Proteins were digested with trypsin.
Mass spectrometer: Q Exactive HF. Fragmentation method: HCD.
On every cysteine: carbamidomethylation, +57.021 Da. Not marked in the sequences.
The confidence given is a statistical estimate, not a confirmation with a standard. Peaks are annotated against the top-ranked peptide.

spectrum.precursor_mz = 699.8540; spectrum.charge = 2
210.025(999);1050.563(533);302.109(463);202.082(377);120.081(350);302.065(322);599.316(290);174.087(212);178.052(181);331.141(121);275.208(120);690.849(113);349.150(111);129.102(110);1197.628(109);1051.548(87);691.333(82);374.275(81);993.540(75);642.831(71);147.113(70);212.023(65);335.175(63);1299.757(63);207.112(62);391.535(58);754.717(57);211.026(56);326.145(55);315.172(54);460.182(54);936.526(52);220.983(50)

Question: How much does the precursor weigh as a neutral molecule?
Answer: (m/z − 1.00728) × 2 = 1397.693 Da.

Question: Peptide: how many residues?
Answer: A total of 13 residues.

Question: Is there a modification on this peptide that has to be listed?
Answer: No, none.

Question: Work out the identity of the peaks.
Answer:
F immonium	120.081
y1-H2O	129.102
y1	147.113
a2	174.087
b2	202.082
y2	275.208
b3-H2O	331.141
b3	349.150
y3	374.275
y11++	599.316
y12++	642.831
precursor-H2O++	690.849
precursor-NH3++	691.333
y8	936.526
y9	993.540
y10	1050.563
y11	1197.628

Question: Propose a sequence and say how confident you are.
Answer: NSFGGTGFEQVKK, very strong

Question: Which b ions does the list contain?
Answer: b2 and b3.

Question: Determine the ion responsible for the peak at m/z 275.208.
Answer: The ion y2 accounts for m/z 275.208: the last 2 residues (KK), charge 1+.

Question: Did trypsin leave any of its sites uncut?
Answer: The sequence shows 1: after K12.

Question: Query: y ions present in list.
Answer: y1, y2, y3, y8, y9, y10, y11 and y12.